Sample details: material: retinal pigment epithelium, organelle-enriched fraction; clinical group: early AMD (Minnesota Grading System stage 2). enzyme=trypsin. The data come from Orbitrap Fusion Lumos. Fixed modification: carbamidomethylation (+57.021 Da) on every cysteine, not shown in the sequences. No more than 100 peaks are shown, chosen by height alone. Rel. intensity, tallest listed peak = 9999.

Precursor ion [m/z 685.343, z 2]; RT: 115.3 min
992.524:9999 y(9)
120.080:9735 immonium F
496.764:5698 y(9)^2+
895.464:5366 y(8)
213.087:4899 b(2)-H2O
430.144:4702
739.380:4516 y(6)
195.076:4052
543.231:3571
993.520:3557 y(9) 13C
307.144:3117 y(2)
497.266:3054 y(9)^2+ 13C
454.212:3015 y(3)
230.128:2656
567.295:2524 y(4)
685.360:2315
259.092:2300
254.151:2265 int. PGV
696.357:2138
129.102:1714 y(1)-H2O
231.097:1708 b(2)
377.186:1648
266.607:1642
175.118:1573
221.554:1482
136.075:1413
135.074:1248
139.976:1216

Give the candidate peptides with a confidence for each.
1. ETFPGVTALFCK: 99%

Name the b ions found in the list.
b2.

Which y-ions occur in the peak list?
y2, y3, y4, y6, y8 and y9.

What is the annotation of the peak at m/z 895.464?
That's y(8) at m/z 895.464, in other words the last 8 residues (GVTALFCK), charge 1+.

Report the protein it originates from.
Major histocompatibility complex class I-related protein 1 (MR1, Q95460), residues 212 to 223.